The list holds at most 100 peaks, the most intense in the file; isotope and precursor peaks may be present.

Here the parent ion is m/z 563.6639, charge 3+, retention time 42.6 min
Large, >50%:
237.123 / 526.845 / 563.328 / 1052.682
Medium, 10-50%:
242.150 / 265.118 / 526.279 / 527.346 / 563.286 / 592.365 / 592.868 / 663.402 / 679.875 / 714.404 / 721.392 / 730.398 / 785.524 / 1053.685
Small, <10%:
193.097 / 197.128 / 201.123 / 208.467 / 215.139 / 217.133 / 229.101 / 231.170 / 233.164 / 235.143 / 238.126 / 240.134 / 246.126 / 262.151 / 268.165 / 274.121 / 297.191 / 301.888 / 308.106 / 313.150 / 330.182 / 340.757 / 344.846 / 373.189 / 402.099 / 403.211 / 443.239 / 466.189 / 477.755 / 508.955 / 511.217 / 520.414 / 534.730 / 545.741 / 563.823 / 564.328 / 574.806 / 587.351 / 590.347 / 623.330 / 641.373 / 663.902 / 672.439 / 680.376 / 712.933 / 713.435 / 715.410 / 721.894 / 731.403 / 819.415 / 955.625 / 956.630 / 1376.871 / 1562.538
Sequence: TYVAAMPGLIVQGLKK
Conf.: fairly confident, 90%
Calculated mass: 1687.9695 Da | Precursor mass error: +0.2 ppm | Intensity explained: 54% | Bonds covered: 7 of 15 | Protein: Lon protease homolog 2, peroxisomal (CTHT_0033370, G0S5R7) | Location: 549-564 | Organism: Chaetomium thermophilum | Precursor neutral mass: 1687.970 Da | Order not fixed by the main ion series: T1-Y2, G8-L9, V11-K16
Peaks accounted for:
m/z 229.101: internal MP
m/z 237.123: a2+
m/z 238.126: a2+ isotope
m/z 242.150: internal VAA
m/z 265.118: b2+
m/z 268.165: internal PGL
m/z 274.121: internal AAM
m/z 373.189: internal VAAM
m/z 526.845: y10++
m/z 527.346: y10++ isotope
m/z 592.365: y11++
m/z 592.868: y11++ isotope
m/z 663.402: y13++
m/z 663.902: y13++ isotope
m/z 672.439: y6+
m/z 712.933: y14++
m/z 713.435: y14++ isotope
m/z 785.524: y7+
m/z 955.625: y9+
m/z 956.630: y9+ isotope
m/z 1052.682: y10+
m/z 1053.685: y10+ isotope

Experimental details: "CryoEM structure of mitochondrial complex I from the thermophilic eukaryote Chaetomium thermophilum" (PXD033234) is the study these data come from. The origin of the sample is Thermochaetoides thermophila. Conditions of this sample: material: purified mitochondrial complex I. Proteins were digested with trypsin. Instrument used: Orbitrap Fusion Lumos. Fragmentation used: HCD.